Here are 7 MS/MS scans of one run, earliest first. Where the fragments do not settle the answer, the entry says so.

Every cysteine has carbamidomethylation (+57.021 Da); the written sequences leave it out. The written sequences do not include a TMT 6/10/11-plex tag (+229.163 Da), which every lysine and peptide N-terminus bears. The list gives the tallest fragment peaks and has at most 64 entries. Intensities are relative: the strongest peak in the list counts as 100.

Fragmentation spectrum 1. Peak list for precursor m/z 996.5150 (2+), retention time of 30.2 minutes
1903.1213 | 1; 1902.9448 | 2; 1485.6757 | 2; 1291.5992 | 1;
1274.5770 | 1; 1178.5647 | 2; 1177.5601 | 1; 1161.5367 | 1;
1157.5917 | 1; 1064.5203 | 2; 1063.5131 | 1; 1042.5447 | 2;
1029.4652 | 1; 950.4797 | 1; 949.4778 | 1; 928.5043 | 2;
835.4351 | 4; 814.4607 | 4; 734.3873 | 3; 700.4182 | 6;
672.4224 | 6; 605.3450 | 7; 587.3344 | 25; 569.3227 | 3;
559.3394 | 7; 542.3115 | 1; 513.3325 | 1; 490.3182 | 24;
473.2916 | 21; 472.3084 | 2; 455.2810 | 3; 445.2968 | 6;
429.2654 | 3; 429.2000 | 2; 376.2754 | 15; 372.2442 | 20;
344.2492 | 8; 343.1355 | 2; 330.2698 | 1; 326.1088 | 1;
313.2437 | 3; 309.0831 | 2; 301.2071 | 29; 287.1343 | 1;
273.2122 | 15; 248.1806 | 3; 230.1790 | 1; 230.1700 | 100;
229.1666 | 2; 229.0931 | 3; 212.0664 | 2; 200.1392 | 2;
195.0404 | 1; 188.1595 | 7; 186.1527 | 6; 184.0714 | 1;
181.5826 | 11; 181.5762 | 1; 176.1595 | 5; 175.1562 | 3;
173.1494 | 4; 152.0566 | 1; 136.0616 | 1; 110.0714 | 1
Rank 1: AATNINNNNTEDNK picked at isotope +1 (confidence 99%)
Species: Plasmodium falciparum
Fragment assignments:
230.1700 → tag ion
301.2071 → b1
587.3344 → b4
490.3182 → y2
473.2916 → b3
372.2442 → b2
273.2122 → a1
376.2754 → y1
344.2492 → a2
605.3450 → y3
559.3394 → a4
700.4182 → b5
672.4224 → a5
445.2968 → a3
835.4351 → y5
814.4607 → b6
569.3227 → b4-H2O
734.3873 → y4
455.2810 → b3-H2O
229.0931 → int. NN
1178.5647 → y8 isotope
928.5043 → b7
1042.5447 → b8
343.1355 → int. NNN
1064.5203 → y7 isotope
472.3084 → y2-H2O
950.4797 → y6 isotope
1177.5601 → y8
1274.5770 → y9-NH3
1291.5992 → y9
287.1343 → int. ATN
1063.5131 → y7
949.4778 → y6

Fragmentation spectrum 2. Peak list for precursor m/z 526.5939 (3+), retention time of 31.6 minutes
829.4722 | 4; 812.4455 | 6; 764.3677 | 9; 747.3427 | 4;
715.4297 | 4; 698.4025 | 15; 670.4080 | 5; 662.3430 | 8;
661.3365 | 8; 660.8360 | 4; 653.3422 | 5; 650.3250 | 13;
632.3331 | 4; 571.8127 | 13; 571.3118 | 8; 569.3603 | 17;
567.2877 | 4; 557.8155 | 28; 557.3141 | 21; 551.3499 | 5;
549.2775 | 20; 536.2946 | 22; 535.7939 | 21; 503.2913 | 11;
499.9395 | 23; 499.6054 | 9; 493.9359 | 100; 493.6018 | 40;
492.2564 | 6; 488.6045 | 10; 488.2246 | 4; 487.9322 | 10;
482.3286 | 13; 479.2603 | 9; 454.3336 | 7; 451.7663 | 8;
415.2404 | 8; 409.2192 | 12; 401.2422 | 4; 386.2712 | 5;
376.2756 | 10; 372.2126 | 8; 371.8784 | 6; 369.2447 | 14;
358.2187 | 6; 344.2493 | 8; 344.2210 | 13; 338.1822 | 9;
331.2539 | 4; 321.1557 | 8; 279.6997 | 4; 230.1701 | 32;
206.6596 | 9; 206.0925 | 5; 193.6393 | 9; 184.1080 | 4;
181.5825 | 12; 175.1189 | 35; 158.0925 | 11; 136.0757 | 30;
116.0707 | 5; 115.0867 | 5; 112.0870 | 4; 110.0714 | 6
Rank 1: unidentified

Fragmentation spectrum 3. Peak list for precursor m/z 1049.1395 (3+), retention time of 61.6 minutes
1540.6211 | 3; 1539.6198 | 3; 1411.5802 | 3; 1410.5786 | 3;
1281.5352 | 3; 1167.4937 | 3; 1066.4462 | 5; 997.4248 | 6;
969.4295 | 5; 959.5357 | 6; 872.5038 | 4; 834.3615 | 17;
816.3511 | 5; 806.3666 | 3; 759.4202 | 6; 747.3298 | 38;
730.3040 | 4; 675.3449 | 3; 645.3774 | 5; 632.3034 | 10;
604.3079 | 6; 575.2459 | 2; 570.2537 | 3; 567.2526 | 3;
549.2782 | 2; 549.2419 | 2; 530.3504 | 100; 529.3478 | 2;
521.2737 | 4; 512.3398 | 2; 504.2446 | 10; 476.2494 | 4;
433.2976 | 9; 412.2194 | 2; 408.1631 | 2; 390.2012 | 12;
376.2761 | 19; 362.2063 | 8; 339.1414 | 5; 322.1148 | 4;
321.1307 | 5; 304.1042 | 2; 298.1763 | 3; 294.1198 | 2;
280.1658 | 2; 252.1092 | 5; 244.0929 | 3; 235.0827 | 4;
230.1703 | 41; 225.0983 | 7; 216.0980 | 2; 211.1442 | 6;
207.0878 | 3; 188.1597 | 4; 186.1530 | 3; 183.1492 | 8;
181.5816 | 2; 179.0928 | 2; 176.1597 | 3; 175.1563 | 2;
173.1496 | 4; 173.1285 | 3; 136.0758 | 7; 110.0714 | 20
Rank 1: CNQDSYS[Phospho]TNEEPLSNHSINDPGK picked at isotope +1 (confidence 80%); alternatively CNQDSYST[Phospho]NEEPLSNHSINDPGK picked at isotope +1 (confidence 15%)
Species: Plasmodium falciparum
Fragment assignments for the first candidate:
530.3504 → y3
230.1703 → tag ion
747.3298 → b4
110.0714 → imm H
376.2761 → y1
834.3615 → b5
390.2012 → b1
504.2446 → b2
632.3034 → b3
433.2976 → y2
183.1492 → int. PL-CO
362.2063 → a1
136.0758 → imm Y
225.0983 → int. HS
604.3079 → a3
759.4202 → y5
997.4248 → b6
211.1442 → int. PL
959.5357 → y7
969.4295 → a6
252.1092 → int. NH
645.3774 → y4
816.3511 → b5-H2O
339.1414 → int. SNH
1066.4462 → b7-H3PO4
321.1307 → int. SNH-H2O
872.5038 → y6
730.3040 → b4-NH3
476.2494 → a2
806.3666 → a5
1540.6211 → b11-H3PO4 isotope
207.0878 → int. HS-H2O
1539.6198 → b11-H3PO4
1281.5352 → b9-H3PO4
298.1763 → int. PLS
1411.5802 → b10-H3PO4 isotope
1410.5786 → b10-H3PO4
1167.4937 → b8-H3PO4
244.0929 → int. QD
549.2782 → int. PLSNH
280.1658 → int. PLS-H2O
412.2194 → int. PLSN
512.3398 → y3-H2O
216.0980 → int. TN

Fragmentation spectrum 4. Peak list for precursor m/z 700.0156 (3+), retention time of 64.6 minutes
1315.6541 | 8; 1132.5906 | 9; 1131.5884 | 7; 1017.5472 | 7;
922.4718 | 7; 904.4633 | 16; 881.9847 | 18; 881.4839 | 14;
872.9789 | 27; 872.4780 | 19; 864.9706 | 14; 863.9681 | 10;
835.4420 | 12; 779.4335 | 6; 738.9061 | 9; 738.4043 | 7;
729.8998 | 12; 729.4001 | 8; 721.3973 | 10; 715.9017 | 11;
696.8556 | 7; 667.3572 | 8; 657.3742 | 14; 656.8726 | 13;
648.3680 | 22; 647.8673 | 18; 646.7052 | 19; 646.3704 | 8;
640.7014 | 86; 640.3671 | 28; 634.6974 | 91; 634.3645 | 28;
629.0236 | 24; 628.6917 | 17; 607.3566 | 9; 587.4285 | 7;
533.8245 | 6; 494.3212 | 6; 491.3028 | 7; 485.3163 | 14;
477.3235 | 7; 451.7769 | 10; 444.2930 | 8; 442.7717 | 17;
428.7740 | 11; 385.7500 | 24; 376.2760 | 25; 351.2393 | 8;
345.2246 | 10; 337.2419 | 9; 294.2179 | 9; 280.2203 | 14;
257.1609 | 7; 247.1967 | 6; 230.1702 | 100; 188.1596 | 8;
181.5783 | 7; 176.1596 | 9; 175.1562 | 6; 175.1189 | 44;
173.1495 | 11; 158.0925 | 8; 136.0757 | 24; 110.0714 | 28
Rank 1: KNS[Phospho]NLS[Phospho]NNYVAVR picked at isotope +1 (confidence 99%)
Species: Plasmodium falciparum
Fragment assignments:
230.1702 → tag ion
175.1189 → y1
385.7500 → b3-H3PO4^2
136.0757 → imm Y
442.7717 → b4-H3PO4^2
904.4633 → y8-H3PO4
835.4420 → y7
345.2246 → y3
721.3973 → y6
294.2179 → b1^2
1132.5906 → y10-H3PO4 isotope
607.3566 → y5
158.0925 → y1-NH3
444.2930 → y4
351.2393 → b2^2
1017.5472 → y9-H3PO4
1131.5884 → y10-H3PO4
696.8556 → b8-H3PO4^2
257.1609 → y2-NH3
587.4285 → b1

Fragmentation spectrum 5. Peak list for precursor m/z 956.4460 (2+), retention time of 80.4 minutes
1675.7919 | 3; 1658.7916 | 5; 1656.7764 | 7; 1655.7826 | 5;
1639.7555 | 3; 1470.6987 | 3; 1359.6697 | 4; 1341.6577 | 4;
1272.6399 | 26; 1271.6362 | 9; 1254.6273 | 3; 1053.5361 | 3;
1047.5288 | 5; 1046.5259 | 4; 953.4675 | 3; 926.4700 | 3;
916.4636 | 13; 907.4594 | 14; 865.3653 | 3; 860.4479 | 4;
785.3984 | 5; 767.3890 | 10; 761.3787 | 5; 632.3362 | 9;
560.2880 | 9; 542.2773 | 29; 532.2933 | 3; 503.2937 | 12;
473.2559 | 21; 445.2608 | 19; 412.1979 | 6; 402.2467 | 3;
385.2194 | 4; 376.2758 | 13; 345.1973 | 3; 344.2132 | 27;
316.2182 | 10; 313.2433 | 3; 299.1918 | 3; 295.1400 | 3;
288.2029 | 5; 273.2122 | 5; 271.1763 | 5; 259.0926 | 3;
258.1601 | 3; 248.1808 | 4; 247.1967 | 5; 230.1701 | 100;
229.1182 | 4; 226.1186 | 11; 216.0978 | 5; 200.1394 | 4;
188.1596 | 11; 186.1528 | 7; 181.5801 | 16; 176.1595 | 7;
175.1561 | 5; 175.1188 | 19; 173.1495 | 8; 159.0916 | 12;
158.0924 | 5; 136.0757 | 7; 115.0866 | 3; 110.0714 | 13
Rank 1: NES[Phospho]PQWVEETNIR picked at isotope +1 (confidence 99%)
Species: Plasmodium falciparum
Fragment assignments:
230.1701 → tag ion
542.2773 → b3-H3PO4
344.2132 → b1
1272.6399 → y10 isotope
473.2559 → b2
445.2608 → a2
175.1188 → y1
503.2937 → y4
159.0916 → imm W
767.3890 → b5-H3PO4
316.2182 → a1
632.3362 → y5
1271.6362 → y10
412.1979 → int. PQW
158.0924 → y1-NH3
1047.5288 → y8 isotope
288.2029 → y2
271.1763 → y2-NH3
761.3787 → y6
385.2194 → y3-NH3
860.4479 → y7
1046.5259 → y8
953.4675 → b6-H3PO4
865.3653 → b5
402.2467 → y3

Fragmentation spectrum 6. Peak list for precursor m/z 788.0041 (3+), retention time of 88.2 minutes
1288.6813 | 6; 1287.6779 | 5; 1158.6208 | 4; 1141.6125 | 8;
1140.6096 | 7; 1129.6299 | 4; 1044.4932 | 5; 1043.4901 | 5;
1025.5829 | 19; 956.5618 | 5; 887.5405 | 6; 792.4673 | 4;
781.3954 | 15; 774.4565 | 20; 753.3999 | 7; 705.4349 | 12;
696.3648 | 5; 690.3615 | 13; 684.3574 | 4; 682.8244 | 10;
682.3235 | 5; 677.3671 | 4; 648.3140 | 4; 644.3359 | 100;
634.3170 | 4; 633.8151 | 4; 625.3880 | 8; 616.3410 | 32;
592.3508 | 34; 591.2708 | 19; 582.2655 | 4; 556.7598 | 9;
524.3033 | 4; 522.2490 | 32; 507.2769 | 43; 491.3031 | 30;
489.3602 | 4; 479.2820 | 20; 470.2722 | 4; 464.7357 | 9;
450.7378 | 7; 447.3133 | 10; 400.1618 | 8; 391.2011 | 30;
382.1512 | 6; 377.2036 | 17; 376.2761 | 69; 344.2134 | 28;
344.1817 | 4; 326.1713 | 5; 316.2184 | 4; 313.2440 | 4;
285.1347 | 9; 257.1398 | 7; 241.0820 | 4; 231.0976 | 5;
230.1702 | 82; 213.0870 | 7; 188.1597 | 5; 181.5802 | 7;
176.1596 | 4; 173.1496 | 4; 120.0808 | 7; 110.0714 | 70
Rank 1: NYHHFDS[Phospho]S[Phospho]LS[Phospho]LTDK (confidence 99%)
Species: Plasmodium falciparum
Fragment assignments:
644.3359 → b3
230.1702 → tag ion
110.0714 → imm H
376.2761 → y1
507.2769 → b2
592.3508 → y3
616.3410 → a3
522.2490 → b6^2
391.2011 → b4^2
491.3031 → y2
344.2134 → b1
774.4565 → y5-H3PO4
479.2820 → a2
781.3954 → b4
705.4349 → y4
556.7598 → b7-H3PO4^2
464.7357 → b5^2
285.1347 → int. HF
400.1618 → int. HFD
753.3999 → a4
120.0808 → imm F
257.1398 → int. HF-CO
887.5405 → y6-H3PO4
1044.4932 → b6 isotope
1043.4901 → b6
316.2184 → a1

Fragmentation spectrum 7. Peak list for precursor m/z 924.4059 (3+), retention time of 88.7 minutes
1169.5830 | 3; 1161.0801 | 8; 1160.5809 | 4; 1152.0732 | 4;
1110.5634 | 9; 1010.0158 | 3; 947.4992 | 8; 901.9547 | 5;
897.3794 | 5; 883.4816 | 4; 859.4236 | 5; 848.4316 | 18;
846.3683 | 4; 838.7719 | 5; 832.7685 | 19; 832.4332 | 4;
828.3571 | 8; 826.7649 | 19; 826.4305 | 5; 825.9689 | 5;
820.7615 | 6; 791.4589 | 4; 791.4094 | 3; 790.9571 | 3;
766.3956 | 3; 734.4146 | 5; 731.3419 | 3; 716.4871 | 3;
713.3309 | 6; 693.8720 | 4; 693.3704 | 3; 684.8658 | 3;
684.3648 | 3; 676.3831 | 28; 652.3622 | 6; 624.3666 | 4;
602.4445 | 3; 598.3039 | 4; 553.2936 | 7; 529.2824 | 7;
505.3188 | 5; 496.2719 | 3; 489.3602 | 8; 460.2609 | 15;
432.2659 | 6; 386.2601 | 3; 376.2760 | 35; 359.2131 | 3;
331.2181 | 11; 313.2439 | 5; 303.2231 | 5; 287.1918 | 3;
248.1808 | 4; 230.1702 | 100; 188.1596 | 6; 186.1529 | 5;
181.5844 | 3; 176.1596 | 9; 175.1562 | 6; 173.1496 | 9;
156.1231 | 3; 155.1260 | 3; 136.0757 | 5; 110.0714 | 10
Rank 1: TES[Phospho]S[Phospho]DDS[Phospho]IKYVGDGNEK (confidence 60%); alternatively TES[Phospho]SDDS[Phospho]IKY[Phospho]VGDGNEK (confidence 10%); alternatively another sequence or form (confidence 30%)
Fragment assignments for the first candidate:
230.1702 → tag ion
376.2760 → y1
676.3831 → y4
848.4316 → y6
460.2609 → b2
331.2181 → b1
1110.5634 → y8
947.4992 → y7
529.2824 → b3-H3PO4
432.2659 → a2
136.0757 → imm Y
505.3188 → y2
303.2231 → a1
734.4146 → y9^2
791.4589 → y10^2 isotope
791.4094 → y5
790.9571 → y10^2

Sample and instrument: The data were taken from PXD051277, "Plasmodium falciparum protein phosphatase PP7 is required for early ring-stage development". Species: Plasmodium falciparum 3D7. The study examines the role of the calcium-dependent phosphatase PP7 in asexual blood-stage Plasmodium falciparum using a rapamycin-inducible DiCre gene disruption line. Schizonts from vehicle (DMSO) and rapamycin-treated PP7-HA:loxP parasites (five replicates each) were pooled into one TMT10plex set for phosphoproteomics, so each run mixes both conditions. Sample details: strain: 3D7 DiCre PP7-HA:loxP; material: schizonts (saponin-lysed parasite pellet); medium: RPMI 1640 with Albumax II in human erythrocytes; extract: SMOAC phosphopeptide enrichment, basic reversed-phase fractionation; tmt channels: vehicle (DMSO) vs rapamycin-induced PP7 disruption, 5 each; fraction: fraction 4. Digest: trypsin. Acquisition details: instrument Orbitrap Eclipse, fragmentation HCD.